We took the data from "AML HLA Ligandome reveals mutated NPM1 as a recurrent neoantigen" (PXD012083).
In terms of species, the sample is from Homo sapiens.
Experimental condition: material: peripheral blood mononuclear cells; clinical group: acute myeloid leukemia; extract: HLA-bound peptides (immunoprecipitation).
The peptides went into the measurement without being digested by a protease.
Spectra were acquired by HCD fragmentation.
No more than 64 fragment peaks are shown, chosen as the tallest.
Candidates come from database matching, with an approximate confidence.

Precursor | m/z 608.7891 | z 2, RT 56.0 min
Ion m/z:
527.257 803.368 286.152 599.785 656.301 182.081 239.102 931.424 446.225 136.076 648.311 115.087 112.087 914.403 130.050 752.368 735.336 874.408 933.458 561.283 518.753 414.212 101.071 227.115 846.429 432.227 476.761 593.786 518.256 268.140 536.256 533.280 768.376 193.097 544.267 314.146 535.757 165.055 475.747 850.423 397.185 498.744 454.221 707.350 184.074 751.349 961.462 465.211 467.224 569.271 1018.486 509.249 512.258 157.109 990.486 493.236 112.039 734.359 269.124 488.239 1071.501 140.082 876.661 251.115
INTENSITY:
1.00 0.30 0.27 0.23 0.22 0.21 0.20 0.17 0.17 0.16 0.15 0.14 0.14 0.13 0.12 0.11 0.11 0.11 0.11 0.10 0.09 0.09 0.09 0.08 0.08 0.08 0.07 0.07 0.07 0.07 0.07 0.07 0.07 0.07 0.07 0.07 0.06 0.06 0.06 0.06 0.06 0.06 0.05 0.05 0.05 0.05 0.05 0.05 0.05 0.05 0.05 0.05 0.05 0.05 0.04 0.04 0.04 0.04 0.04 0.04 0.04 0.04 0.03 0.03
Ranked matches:
* (+42.01)-SRQFSSRSGY	firm, 99%
Molecular formula: C51H77N17O18; Bond coverage: 9 of 9; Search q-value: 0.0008; Observed mass: 1215.564 Da
Annotation:
| m/z | ion |
|---|---|
| 101.071 | immonium Q |
| 112.087 | immonium R-NH3 |
| 130.050 | b(1) |
| 136.076 | immonium Y |
| 182.081 | y(1) |
| 239.102 | y(2) |
| 268.140 | b(2)-H2O |
| 269.124 | b(2)-NH3 |
| 286.152 | b(2) |
| 397.185 | b(3)-NH3 |
| 414.212 | b(3) |
| 446.225 | b(7)²⁺ |
| 465.211 | y(4)-NH3 |
| 509.249 | b(9)-H2O²⁺ |
| 518.256 | b(9)²⁺ |
| 533.280 | a(4) |
| 535.757 | y(9)-NH3²⁺ |
| 536.256 | y(9)-NH3²⁺ isotope |
| 544.267 | y(9)²⁺ |
| 561.283 | b(4) |
| 569.271 | y(5) |
| 599.785 | parent-H2O²⁺ |
| 648.311 | b(5) |
| 656.301 | y(6) |
| 707.350 | a(6) |
| 735.336 | b(6) |
| 803.368 | y(7) |
| 874.408 | b(7)-NH3 |
| 914.403 | y(8)-NH3 |
| 931.424 | y(8) |
| 961.462 | b(8)-NH3 |
| 1018.486 | b(9)-NH3 |